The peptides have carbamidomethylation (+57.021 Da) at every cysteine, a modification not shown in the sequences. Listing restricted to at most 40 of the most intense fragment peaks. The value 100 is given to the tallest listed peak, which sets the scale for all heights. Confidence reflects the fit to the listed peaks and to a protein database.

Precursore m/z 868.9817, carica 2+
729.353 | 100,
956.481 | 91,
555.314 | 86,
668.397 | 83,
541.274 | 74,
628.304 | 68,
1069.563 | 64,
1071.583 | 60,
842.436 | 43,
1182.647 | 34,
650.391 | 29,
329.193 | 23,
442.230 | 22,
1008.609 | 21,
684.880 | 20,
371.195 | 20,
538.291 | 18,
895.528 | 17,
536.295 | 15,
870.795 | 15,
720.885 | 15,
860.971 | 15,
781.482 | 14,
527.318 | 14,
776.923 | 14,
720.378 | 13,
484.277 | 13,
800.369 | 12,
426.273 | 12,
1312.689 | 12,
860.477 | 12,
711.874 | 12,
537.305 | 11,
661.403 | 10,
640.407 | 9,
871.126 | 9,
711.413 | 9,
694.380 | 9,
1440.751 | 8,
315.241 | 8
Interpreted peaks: 329.193 = y3; 541.274 = y5; 628.304 = y6; 729.353 = y7; 842.436 = y8; 956.481 = y9; 1069.563 = y10; 1182.647 = y11; 720.378 = y13++; 776.923 = y14++; 426.273 = b4; 555.314 = b5; 668.397 = b6; 781.482 = b7; 895.528 = b8; 1008.609 = b9; 537.305 = b5-H2O; 538.291 = b5-NH3; 650.391 = b6-H2O; 527.318 = a5; 640.407 = a6; 371.195 = internal IQE; 442.230 = internal AIQE; 484.277 = internal IQEI; 720.885 = y13++ isotope
Possible peptides:
  LAIQEILNLTSPDGPR [near certain, 99%]
Elemental formula: C76H129N21O25
Intensity explained: 80%
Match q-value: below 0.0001
Precursor neutral mass: 1735.949 Da
Order not shown by the fragments: L1-A2, P12-D13, G14-R16

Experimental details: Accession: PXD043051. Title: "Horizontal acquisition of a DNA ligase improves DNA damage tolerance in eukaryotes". In terms of species, the sample is from Adineta vaga. Experimental condition: material: whole animal soluble protein extract. The digestion used trypsin. The spectra were recorded on timsTOF Pro.